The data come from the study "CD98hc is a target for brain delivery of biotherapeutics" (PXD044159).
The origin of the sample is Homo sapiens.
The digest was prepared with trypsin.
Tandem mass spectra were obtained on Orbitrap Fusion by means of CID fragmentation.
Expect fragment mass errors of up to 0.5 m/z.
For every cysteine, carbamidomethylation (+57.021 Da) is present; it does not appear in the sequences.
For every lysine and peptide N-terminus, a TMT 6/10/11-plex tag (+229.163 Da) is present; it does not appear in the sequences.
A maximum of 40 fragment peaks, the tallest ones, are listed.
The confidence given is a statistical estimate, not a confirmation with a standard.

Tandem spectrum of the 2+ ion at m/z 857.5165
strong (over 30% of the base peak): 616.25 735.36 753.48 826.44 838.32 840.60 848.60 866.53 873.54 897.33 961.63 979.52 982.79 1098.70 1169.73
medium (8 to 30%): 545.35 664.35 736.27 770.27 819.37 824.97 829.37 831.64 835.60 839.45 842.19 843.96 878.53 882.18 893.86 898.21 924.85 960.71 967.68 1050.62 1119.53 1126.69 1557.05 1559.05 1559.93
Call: TTLAHIIASNSK (confidence 99%)
PTMs: only the fixed ones
Elemental formula: C70[13C]8H134N18[15N]2O22
Theoretical neutral mass: 1713.0191 Da
Precursor mass error: -0.4 ppm
Share of listed intensity explained: 38%
Backbone bonds with an ion: 6 of 11
Taxon: Homo sapiens
Fragment annotation:
545.35	b3
616.25	b4
664.35	y4
735.36	y5
736.27	y5 iso1
753.48	b5
866.53	b6
961.63	y7
979.52	b7
1050.62	b8
1098.70	y8
1169.73	y9